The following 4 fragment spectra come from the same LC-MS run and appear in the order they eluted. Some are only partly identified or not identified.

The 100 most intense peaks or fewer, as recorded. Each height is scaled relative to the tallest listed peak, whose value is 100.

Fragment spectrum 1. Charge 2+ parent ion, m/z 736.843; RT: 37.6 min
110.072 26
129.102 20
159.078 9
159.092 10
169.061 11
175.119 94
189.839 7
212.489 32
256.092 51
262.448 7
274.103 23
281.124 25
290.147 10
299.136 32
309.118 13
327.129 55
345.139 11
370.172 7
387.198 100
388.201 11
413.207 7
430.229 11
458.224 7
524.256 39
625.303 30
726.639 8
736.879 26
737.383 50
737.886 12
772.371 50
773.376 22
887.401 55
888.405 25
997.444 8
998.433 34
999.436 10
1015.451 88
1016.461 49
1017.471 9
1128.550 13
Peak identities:
- 175.119: y1 +R
- 290.147: y2 +D
- 387.198: y3 +P
- 524.256: y4 +H
- 625.303: y5 +T
- 772.371: y6 +F
- 887.401: y7 +D
- 1015.451: y8 +Q
- 1128.550: y9 +I
- 274.103: b3 +EGS
- 345.139: b4 +A
- 458.224: b5 +I
- 370.172: y3-NH3
- 997.444: y8-H2O
- 998.433: y8-NH3
- 169.061: b2-H2O
- 256.092: b3-H2O
- 327.129: b4-H2O
- 159.078: a2
- 430.229: a5
- 110.072: imm. H
- 388.201: y3 isotope
- 773.376: y6 isotope
- 888.405: y7 isotope
- 999.436: y8-NH3 isotope
- 1016.461: y8 isotope
- 1017.471: y8 2nd isotope
Peptide: EGSAIQDFTHPDR
Conf.: confident

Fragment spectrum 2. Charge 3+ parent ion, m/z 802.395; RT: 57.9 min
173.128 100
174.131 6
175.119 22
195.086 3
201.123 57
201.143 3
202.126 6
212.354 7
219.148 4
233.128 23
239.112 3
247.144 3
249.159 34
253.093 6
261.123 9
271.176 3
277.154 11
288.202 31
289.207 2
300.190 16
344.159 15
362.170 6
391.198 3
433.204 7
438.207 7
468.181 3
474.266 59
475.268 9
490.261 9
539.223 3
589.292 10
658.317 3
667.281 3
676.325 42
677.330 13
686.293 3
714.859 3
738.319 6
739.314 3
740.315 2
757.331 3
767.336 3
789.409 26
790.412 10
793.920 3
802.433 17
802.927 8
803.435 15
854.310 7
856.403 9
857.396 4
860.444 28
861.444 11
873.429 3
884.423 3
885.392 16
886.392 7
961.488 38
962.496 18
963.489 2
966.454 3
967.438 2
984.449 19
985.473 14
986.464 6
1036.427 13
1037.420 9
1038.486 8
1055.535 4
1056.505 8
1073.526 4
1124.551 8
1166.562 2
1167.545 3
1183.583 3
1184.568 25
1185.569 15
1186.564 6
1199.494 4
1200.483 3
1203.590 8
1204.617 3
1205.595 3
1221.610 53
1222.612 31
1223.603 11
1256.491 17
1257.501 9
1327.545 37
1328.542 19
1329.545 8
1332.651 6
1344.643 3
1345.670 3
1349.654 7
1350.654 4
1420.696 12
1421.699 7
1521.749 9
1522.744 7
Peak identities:
- 175.119: y1 +R
- 288.202: y2 +I
- 474.266: y4 +GE
- 589.292: y5 +D
- 676.325: y6 +S
- 789.409: y7 +I
- 860.444: y8 +A
- 961.488: y9 +T
- 1124.551: y10 +Y
- 1221.610: y11 +P
- 1349.654: y12 +Q
- 1420.696: y13 +A
- 1521.749: y14 +T
- 201.123: b2 +TV
- 300.190: b3 +V
- 884.423: b8
- 985.473: b9 +T
- 1056.505: b10 +A
- 1184.568: b11 +Q
- 966.454: b18++
- 271.176: y2-NH3
- 658.317: y6-H2O
- 1203.590: y11-H2O
- 1332.651: y12-NH3
- 1038.486: b10-H2O
- 1166.562: b11-H2O
- 1167.545: b11-NH3
- 986.464: b19-NH3++
- 173.128: a2
- 219.148: internal VF-CO
- 233.128: internal PY-CO
- 239.112: internal HT
- 247.144: internal VF
- 253.093: internal DH
- 261.123: internal PY
- 344.159: internal PYT-H2O
- 362.170: internal PYT
- 433.204: internal PYTA
- 438.207: internal HTAQ
- 468.181: internal NDHT
- 174.131: a2 isotope
- 202.126: b2 isotope
- 289.207: y2 isotope
- 475.268: y4 isotope
- 677.330: y6 isotope
- 790.412: y7 isotope
- 861.444: y8 isotope
- 962.496: y9 isotope
- 1185.569: b11 isotope
- 1186.564: b11 2nd isotope
- 1222.612: y11 isotope
- 1350.654: y12 isotope
- 1421.699: y13 isotope
- 1522.744: y14 isotope
Peptide: TVVFANDHTAQPYTAISDGEIR
Conf.: confident

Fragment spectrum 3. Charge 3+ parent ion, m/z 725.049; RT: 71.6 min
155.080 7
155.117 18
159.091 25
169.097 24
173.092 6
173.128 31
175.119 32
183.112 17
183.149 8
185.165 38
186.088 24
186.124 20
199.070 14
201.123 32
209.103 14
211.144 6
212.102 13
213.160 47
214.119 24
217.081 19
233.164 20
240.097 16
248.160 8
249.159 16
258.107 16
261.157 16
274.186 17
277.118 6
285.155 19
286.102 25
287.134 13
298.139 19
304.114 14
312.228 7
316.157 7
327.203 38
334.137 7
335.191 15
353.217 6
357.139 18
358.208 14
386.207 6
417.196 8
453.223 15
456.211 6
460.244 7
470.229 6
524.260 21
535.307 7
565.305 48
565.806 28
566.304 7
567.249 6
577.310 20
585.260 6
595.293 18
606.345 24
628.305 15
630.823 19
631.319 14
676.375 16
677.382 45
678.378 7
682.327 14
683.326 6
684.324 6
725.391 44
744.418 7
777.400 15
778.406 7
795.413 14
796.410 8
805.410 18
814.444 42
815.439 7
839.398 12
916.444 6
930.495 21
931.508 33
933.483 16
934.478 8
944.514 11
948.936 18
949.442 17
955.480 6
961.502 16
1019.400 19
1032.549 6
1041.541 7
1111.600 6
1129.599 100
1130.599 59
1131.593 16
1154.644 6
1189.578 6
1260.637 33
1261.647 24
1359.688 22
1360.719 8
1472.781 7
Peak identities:
- 248.160: y2 +TK
- 335.191: y3 +S
- 535.307: y5 +SI
- 606.345: y6 +A
- 677.382: y7 +A
- 961.502: y9 +FH
- 1032.549: y10 +A
- 1129.599: y11 +P
- 565.305: y11++
- 1260.637: y12 +M
- 630.823: y12++
- 1472.781: y14 +LV
- 201.123: b2 +LS
- 417.196: b4 +DT
- 1359.688: b13
- 159.091: y3-H2O++
- 1111.600: y11-H2O
- 183.112: b2-H2O
- 298.139: b3-H2O
- 470.229: b5-H2O
- 173.128: a2
- 285.155: internal ANV
- 286.102: internal SDT-H2O
- 287.134: internal TAN
- 304.114: internal SDT
- 312.228: internal VLV
- 327.203: internal NVL
- 453.223: internal PAFH
- 524.260: internal PAFHA
- 595.293: internal PAFHAA
- 565.806: y11++ isotope
- 566.304: y11++ 2nd isotope
- 631.319: y12++ isotope
- 1130.599: y11 isotope
- 1131.593: y11 2nd isotope
- 1261.647: y12 isotope
Peptide: LSDTANVLVMPAFHAASISTK
Conf.: confident

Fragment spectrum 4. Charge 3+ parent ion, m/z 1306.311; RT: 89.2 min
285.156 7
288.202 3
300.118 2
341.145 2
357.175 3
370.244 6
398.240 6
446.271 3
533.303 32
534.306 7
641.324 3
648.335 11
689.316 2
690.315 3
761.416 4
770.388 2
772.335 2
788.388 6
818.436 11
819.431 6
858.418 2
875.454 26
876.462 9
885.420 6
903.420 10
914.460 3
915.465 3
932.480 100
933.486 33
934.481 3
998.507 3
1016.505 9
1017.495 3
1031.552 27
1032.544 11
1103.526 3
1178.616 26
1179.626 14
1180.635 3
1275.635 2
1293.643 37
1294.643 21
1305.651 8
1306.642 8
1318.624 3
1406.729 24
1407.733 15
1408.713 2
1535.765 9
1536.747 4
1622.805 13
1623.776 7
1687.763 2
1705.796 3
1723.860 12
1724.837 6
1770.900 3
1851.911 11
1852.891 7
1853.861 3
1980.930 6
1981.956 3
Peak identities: nothing assigned
Peptide: unknown

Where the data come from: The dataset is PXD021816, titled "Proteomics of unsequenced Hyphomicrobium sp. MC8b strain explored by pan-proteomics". Source species: Hyphomicrobium sp. MC8b. Sample details: strain: MC8b; material: cells; medium: mineral minimal medium; time: exponential phase; genome: PRJEB40967. The digest was prepared with trypsin. Acquired on Q Exactive HF.